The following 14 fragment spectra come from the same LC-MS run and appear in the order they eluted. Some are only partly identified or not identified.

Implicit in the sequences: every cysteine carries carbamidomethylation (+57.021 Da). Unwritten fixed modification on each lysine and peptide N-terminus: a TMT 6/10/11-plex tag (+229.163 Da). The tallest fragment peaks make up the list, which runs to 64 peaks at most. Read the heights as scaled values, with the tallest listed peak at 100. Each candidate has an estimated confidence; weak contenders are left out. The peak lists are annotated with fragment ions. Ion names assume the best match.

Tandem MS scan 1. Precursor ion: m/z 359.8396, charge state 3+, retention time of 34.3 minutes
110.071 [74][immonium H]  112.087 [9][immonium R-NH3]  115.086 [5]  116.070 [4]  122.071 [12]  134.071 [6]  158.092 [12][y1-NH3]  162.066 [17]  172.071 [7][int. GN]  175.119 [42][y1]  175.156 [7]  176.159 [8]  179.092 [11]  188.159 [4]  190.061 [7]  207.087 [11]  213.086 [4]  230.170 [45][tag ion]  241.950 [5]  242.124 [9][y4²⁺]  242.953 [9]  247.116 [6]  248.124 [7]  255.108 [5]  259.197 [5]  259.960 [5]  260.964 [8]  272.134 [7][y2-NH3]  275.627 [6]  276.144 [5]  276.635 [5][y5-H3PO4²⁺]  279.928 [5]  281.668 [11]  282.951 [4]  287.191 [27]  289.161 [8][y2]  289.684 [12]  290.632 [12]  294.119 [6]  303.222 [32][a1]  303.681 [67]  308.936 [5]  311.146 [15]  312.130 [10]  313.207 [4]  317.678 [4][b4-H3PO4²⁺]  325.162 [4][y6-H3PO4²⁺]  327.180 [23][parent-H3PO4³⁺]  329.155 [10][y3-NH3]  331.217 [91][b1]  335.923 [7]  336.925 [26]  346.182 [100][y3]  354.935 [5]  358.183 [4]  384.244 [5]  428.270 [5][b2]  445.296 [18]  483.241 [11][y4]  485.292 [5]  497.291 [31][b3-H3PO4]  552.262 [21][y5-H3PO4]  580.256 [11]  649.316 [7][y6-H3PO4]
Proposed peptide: TPS(+79.97)HGNR - probable, 95%
Modified residues: phosphorylation on S3; Molecular formula: C38[13C]4H70N14[15N]O16P; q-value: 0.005; Protein's organism: Chlamydomonas reinhardtii

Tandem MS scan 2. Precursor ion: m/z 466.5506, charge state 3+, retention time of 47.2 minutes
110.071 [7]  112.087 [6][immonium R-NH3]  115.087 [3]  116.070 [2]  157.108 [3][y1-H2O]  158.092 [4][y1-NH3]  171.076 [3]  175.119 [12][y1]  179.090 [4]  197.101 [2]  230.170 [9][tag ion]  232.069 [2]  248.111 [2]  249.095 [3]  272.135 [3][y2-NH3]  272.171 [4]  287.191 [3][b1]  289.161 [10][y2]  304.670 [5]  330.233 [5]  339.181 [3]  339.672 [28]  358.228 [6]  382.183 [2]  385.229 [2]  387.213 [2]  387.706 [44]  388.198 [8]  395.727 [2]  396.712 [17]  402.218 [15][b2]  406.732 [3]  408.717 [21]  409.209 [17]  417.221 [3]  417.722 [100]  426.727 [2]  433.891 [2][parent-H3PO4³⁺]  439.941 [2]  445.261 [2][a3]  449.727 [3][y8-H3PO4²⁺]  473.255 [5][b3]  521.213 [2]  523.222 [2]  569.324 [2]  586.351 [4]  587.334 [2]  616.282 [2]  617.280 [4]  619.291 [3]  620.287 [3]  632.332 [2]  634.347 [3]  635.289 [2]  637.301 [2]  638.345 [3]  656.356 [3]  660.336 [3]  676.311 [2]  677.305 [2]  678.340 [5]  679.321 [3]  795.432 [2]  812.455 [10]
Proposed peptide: GDAPS(+79.97)TRDNR - unlikely, 30% / GDAPST(+79.97)RDNR - unlikely, 30% / something else - possible, 40%

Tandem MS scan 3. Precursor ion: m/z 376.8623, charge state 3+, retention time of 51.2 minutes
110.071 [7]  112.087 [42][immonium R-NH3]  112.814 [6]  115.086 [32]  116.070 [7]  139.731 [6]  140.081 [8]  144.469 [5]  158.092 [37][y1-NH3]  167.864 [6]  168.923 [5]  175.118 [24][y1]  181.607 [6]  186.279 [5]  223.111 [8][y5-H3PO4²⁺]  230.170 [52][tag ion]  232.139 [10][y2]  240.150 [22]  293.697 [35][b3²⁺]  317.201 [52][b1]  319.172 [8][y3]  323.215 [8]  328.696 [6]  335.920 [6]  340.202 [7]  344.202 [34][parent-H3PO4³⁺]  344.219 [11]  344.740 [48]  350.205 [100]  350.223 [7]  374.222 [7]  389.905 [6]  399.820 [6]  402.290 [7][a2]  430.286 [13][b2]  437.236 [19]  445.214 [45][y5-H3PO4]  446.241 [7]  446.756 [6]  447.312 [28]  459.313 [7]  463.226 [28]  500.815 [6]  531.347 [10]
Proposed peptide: SLRS(+79.97)GSGR - likely, 65% / SLRSGS(+79.97)GR - unlikely, 10% / something else - unlikely, 25%

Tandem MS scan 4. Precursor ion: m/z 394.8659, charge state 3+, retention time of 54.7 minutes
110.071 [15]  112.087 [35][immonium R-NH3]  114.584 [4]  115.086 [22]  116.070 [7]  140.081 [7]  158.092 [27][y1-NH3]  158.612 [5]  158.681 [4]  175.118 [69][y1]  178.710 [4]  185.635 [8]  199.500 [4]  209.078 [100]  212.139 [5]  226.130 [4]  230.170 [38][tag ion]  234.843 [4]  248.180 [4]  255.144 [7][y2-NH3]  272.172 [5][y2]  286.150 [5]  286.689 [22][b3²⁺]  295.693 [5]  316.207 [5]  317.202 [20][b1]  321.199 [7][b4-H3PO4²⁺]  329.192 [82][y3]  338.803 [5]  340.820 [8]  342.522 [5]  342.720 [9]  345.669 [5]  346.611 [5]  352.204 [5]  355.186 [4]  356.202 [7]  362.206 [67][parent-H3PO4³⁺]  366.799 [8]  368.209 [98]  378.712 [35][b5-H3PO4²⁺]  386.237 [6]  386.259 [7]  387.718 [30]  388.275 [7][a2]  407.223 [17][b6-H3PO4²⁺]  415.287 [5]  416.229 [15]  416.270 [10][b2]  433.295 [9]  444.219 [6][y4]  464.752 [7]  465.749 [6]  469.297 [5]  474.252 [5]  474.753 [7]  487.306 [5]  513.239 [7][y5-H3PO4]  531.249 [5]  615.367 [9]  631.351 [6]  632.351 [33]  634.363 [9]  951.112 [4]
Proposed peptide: SVRS(+79.97)DGPR - confident, 98%
Modified residues: phosphorylation on S4; Molecular formula: C42[13C]4H81N15[15N]O18P; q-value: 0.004; Protein's organism: Chlamydomonas reinhardtii

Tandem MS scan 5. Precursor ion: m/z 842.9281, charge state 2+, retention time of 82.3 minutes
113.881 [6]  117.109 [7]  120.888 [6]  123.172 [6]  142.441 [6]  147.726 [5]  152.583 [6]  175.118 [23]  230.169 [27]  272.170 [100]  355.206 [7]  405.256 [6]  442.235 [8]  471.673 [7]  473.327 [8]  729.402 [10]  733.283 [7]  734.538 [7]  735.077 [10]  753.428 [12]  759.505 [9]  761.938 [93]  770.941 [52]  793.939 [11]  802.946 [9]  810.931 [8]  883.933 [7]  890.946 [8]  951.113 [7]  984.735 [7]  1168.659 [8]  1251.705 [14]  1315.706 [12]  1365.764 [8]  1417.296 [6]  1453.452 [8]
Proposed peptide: none found

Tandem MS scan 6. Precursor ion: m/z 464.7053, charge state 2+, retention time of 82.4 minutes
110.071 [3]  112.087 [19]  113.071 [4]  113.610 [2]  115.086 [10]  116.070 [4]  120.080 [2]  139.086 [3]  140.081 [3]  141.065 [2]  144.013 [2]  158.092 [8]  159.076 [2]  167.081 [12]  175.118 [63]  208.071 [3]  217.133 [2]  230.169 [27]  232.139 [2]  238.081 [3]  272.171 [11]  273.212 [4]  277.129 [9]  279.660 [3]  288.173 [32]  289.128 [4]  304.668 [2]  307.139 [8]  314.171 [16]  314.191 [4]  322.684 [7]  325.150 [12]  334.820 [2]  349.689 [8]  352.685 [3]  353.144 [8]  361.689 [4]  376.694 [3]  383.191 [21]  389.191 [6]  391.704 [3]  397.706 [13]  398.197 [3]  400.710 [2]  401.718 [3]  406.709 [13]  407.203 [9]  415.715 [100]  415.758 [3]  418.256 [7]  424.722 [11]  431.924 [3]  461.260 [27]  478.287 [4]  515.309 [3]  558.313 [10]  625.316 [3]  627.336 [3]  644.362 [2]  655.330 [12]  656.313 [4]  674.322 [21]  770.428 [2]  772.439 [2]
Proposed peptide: not identified

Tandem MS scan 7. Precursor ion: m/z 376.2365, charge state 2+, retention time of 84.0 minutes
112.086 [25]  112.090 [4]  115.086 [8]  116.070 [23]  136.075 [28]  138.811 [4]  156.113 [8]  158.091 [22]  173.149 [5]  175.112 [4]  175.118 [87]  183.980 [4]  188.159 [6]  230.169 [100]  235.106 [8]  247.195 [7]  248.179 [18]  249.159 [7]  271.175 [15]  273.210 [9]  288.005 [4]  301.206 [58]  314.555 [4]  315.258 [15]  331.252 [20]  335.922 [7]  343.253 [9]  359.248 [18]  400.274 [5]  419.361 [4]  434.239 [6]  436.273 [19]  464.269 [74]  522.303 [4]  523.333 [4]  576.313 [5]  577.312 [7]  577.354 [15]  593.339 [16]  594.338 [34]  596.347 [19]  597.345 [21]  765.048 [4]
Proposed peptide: no peptide assigned

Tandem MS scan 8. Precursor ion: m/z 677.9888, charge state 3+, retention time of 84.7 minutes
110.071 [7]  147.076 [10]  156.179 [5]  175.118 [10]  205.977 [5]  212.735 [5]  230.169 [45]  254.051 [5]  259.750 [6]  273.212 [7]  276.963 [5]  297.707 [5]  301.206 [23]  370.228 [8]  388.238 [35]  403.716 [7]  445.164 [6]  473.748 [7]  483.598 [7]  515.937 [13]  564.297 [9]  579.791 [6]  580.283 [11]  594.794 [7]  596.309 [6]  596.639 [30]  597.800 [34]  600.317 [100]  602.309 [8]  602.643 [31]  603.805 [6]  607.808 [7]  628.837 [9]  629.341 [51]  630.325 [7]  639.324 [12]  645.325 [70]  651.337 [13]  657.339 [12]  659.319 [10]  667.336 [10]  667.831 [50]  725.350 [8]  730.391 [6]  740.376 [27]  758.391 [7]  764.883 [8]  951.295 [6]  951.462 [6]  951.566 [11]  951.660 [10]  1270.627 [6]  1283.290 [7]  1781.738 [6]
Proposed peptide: no confident match

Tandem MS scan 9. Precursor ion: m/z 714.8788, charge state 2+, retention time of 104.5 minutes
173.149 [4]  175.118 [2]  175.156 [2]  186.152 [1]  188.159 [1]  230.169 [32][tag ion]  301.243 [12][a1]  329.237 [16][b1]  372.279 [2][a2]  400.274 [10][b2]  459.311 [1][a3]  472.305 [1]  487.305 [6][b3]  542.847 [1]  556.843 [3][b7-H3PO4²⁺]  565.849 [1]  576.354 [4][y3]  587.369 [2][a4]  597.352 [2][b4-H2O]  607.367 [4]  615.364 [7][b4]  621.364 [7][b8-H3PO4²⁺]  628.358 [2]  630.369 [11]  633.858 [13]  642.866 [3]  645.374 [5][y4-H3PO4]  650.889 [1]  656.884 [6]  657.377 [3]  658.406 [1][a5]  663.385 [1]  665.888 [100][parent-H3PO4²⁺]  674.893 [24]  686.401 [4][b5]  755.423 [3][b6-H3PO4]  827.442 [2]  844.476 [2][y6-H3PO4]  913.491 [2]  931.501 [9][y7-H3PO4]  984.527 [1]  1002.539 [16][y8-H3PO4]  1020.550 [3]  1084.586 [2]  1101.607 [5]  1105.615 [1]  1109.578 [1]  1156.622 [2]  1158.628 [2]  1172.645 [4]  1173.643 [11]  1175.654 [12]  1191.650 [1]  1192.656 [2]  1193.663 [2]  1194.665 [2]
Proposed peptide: VASQAS(+79.97)KEA - confident, 99%
Modified residues: phosphorylation on S6; Molecular formula: C52[13C]8H104N13[15N]2O22P; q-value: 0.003; Protein's organism: Chlamydomonas reinhardtii

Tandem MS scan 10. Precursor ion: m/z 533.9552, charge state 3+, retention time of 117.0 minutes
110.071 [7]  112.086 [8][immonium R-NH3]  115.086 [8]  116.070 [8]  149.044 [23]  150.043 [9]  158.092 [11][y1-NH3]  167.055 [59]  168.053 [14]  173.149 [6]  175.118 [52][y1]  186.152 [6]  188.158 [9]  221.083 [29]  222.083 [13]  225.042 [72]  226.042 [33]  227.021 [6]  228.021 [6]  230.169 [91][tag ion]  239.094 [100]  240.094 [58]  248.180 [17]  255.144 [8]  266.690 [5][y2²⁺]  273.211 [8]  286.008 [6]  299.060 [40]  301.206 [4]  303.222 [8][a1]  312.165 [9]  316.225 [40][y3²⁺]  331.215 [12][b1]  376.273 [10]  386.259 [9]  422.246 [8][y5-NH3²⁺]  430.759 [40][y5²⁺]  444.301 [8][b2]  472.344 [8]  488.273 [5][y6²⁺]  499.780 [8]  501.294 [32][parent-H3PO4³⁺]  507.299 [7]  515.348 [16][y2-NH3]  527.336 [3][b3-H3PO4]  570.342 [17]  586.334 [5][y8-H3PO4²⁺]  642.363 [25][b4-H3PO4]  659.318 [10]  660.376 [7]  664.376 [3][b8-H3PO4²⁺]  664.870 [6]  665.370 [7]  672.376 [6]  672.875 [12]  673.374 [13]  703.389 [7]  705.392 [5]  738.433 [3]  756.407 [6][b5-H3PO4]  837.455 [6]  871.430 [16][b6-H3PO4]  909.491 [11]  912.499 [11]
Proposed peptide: TLT(+79.97)DNDVKR - confident, 98%
Modified residues: phosphorylation on T3; Molecular formula: C59[13C]8H117N16[15N]2O24P; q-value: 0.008; Protein's organism: Chlamydomonas reinhardtii

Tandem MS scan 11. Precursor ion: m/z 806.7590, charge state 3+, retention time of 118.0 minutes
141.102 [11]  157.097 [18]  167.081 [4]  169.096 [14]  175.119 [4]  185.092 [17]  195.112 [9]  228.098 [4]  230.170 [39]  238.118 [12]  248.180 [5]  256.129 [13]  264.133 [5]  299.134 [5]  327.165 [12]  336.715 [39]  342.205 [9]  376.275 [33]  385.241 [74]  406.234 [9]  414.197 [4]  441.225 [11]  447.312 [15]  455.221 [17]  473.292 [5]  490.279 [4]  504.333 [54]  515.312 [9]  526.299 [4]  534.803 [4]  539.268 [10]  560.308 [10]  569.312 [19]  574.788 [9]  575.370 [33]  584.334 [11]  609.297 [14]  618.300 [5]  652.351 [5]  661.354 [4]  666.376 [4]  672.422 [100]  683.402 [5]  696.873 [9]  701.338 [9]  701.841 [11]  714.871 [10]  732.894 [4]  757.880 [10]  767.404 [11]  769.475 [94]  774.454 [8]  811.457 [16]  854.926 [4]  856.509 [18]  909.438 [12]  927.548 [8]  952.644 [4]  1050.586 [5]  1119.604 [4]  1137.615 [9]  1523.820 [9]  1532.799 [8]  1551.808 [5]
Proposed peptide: no confident match

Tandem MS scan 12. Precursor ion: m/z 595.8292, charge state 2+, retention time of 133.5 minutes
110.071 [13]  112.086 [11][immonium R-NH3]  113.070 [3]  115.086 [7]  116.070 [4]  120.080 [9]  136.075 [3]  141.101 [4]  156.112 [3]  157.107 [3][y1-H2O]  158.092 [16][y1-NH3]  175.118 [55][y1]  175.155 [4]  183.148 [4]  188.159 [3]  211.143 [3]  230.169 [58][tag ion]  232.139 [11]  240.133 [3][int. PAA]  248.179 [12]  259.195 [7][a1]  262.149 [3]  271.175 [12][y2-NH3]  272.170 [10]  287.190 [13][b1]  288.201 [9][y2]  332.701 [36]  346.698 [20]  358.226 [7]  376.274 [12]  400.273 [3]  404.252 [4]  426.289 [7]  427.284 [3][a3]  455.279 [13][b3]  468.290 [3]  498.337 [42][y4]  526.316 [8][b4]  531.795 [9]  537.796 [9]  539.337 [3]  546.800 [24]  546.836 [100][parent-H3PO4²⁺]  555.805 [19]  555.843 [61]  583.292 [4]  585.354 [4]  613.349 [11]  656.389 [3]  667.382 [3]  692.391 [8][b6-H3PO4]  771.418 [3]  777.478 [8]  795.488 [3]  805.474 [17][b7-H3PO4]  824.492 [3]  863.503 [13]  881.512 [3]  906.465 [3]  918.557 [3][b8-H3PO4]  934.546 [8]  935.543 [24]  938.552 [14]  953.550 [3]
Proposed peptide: GPAAS(+79.97)PIIR - probable, 95%
Modified residues: phosphorylation on S5; Molecular formula: C47[13C]4H89N13[15N]O16P; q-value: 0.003

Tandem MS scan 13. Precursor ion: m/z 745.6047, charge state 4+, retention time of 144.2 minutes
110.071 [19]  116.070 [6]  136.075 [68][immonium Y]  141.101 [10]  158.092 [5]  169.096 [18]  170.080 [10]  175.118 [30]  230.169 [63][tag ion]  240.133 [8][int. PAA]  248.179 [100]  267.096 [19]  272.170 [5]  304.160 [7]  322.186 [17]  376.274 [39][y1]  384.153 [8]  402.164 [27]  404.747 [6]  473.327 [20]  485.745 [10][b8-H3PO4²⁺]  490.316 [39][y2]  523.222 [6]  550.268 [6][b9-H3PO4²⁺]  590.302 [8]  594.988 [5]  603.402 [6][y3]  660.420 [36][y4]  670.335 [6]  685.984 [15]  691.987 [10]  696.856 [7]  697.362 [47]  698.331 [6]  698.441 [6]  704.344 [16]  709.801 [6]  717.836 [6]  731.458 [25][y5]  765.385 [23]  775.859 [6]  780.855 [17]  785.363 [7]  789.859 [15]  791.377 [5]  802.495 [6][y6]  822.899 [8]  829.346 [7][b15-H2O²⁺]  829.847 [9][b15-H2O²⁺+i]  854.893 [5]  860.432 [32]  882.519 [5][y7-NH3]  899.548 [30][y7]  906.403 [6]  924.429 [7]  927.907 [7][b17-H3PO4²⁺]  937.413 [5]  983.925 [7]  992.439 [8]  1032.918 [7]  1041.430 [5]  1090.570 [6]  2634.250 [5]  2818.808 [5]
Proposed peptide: GAAS(+79.97)NRSDEYGGGGSYNQPAAGLNK - possible, 55% / GAASNRS(+79.97)DEYGGGGSYNQPAAGLNK - unlikely, 35%
Protein's organism: Chlamydomonas reinhardtii

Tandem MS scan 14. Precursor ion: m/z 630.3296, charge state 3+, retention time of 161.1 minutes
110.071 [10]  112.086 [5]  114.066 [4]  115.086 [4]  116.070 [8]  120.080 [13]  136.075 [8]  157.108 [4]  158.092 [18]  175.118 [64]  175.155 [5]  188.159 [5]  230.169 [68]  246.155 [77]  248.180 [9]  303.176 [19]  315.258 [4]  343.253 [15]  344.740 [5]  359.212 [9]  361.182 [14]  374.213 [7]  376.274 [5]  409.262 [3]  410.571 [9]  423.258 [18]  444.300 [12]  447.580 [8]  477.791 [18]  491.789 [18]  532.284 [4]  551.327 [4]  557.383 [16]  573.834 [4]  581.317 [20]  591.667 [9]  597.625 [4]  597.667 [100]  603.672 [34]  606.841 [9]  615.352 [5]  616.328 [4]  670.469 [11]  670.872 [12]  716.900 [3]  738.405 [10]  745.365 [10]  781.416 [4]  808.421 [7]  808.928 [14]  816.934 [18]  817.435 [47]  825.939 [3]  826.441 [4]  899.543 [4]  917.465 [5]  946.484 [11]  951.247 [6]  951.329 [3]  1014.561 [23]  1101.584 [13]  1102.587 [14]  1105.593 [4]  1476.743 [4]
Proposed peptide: not identified
A peptide near this m/z would explain some peaks: LTLINDDAR, charge 2, m/z 630.36; its peaks: 175.118 y1; 246.155 y2; 361.182 y3; 444.300 b2; 557.383 b3; 670.469 b4; 899.543 b6; 917.465 y8; 1014.561 b7

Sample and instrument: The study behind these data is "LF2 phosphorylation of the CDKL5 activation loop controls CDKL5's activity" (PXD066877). The sample was obtained from Chlamydomonas reinhardtii. The study asks how the kinase CDKL5 (LF5) is activated by LF2 and how its loss changes cilia in Chlamydomonas. Purified flagella from wild type and lf5 mutant cells, along with CDKL5 mutant and rescued strains, were compared by TMT-labelled proteomics and phosphoproteomics. Each run holds a TMT mix of several strains. Flagella proteins separated by SDS-PAGE, in-gel trypsin digestion, TMT 6-plex labelling, high-pH reversed-phase fractionation (8 fractions) or Fe-NTA phosphopeptide enrichment; nanoLC C18 on Q Exactive Plus or Orbitrap Fusion. Conditions of this sample: method: TMT 6-plex, Q Exactive Plus. Proteolytic enzyme: trypsin. Fragmented using HCD.